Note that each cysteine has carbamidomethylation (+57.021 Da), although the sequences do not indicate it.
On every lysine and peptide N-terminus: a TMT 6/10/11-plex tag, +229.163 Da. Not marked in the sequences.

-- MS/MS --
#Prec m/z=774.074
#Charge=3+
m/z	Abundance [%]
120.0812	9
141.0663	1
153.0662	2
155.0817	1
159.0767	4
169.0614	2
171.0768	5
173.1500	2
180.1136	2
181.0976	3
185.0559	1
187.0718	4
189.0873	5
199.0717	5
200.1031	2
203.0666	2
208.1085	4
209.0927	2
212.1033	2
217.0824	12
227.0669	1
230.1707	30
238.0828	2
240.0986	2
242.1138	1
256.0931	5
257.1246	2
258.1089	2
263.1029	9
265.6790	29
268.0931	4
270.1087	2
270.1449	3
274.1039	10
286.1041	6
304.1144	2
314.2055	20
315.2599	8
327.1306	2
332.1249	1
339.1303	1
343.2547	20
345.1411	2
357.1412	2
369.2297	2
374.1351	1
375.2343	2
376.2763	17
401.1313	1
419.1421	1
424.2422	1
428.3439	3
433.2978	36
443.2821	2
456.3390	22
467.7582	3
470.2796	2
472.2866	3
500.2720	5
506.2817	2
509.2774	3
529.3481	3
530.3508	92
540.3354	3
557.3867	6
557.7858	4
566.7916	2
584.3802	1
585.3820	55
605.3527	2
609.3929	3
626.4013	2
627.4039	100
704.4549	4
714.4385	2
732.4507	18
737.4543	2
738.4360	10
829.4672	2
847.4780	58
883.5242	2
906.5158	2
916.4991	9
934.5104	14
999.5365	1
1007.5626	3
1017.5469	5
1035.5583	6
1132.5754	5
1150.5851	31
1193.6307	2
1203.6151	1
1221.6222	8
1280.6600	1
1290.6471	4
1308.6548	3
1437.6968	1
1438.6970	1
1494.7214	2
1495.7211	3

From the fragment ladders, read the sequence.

Neutral mass 2319.200 Da (precursor m/z 774.074, 3+).

y series, C-terminal end first, starting from the mass of water plus a proton (19.018):
y1 376.2763: +357.2585 = K(+229.16)
y2 433.2978: +57.0215 = G
y3 530.3508: +97.0530 = P
y4 627.4039: +97.0531 = P
y 883.5242: +256.1203 = possibly Q + Q
Between the last y ion and the whole peptide (MH+): 1436.68 = a gap, not read here

The b ions, taken from the N-terminus, build up from a proton (1.007):
b1 343.2547: +342.2474 = L/I with the terminal +229.16
b2 456.3390: +113.0843 = L/I
b3 585.3820: +129.0430 = E
b4 732.4507: +147.0687 = F
b5 847.4780: +115.0273 = D
b6 934.5104: +87.0324 = S
b7 1035.5583: +101.0479 = T
b8 1150.5851: +115.0268 = possibly D
b9 1221.6222: +71.0371 = A
b10 1308.6548: +87.0326 = S
b11 1437.6968: +129.0420 = E
b12 1494.7214: +57.0246 = G

Given the precursor mass, the b ion at 1494.7214 and the y ion at 627.4039 break bonds that are 199.09 apart: a gap, perhaps A + Q

These steps get as far as LLEFDST[115.0268 Da]ASEG[199.09 Da]PPGK, leaving the gaps open. Each L may be isoleucine.

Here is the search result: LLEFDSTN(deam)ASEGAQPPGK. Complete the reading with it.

115.0268 Da is N(deam), whose residues add up to 115.027.
199.09 Da is AQ, whose residues add up to 199.096.
Total: 2319.200 Da calculated, 2319.200 Da from the precursor.

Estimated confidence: firm
Fragment ions:
y1: 376.28
y2: 433.30
y3: 530.35
y3++: 265.68
y4: 627.40
y4++: 314.21
y7: 883.52
b1: 343.25
b2: 456.34
b3: 585.38
b4: 732.45
b5: 847.48
b6: 934.51
b7: 1035.56
b8: 1150.59
b9: 1221.62
b10: 1308.65
b11: 1437.70
b12: 1494.72
y4-H2O: 609.39
y5-NH3: 738.44
b4-H2O: 714.44
b5-H2O: 829.47
b6-H2O: 916.50
b7-H2O: 1017.55
b8-H2O: 1132.58
b9-H2O: 1203.62
b10-H2O: 1290.65
a1: 315.26
a2: 428.34
a3: 557.39
a4: 704.45
a6: 906.52
a7: 1007.56
a9: 1193.63
a10: 1280.66
AS-H2O internal: 141.07
PG internal: 155.08
AS internal: 159.08
ST-H2O internal: 171.08
DS-H2O internal: 185.06
N(deam)A internal: 187.07
ST internal: 189.09
TN(deam)-H2O internal: 199.07
AQ internal: 200.10
DS internal: 203.07
TN(deam) internal: 217.08
EGA-H2O internal: 240.10
N(deam)AS-H2O internal: 256.09
GAQ internal: 257.12
EGA internal: 258.11
FD internal: 263.10
N(deam)AS internal: 274.10
DST-H2O internal: 286.10
DST internal: 304.11
ASEG internal: 345.14
DSTN(deam) internal: 419.14
Imm-F: 120.08
intact tag: 230.17
b11 iso1: 1438.70
b12 iso1: 1495.72